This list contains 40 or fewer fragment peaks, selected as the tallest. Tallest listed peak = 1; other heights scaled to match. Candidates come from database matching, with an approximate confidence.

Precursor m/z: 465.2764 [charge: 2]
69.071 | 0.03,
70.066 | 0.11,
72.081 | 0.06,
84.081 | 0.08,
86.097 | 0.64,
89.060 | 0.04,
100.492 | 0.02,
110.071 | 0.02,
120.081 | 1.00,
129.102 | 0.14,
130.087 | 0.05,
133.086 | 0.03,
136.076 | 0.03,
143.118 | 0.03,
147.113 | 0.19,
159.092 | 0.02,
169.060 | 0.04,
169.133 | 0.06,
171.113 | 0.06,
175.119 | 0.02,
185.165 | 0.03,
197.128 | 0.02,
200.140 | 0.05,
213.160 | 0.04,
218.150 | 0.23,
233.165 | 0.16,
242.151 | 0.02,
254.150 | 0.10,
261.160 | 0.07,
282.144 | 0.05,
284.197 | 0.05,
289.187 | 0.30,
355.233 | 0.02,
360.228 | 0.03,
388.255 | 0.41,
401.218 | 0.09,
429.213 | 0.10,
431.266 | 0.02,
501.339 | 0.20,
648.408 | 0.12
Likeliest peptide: [-17.0265]-QGIFIVAAK - very high, 99%
PTMs: cyclisation to pyroglutamate on the N-terminus
Elemental formula: C45H72N10O11
Calculated mass: 928.5382 Da
Error: +0.0 ppm
Matched intensity: 92%
Bonds covered: 7 of 8
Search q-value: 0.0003
Taxon: Trichuris suis
Fragment annotation:
  72.081 immonium V
  84.081 immonium K-NH3
  86.097 immonium L/I
  120.081 immonium F
  129.102 y1-H2O
  130.087 y1-NH3
  143.118 GI-CO internal
  147.113 y1
  169.060 b2
  171.113 GI internal
  185.165 IV-CO internal
  200.140 y2-H2O
  213.160 IV internal
  218.150 y2
  233.165 IF-CO internal
  242.151 VAA internal
  254.150 a3
  261.160 IF internal
  282.144 b3
  284.197 IVA internal
  289.187 y3
  355.233 IVAA internal
  360.228 FIV internal
  388.255 y4
  401.218 a4
  429.213 b4
  431.266 GIFI internal
  501.339 y5
  648.408 y6

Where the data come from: The sample under study is from Trichuris suis. Protease for the digest: trypsin. Acquisition was done on Q Exactive.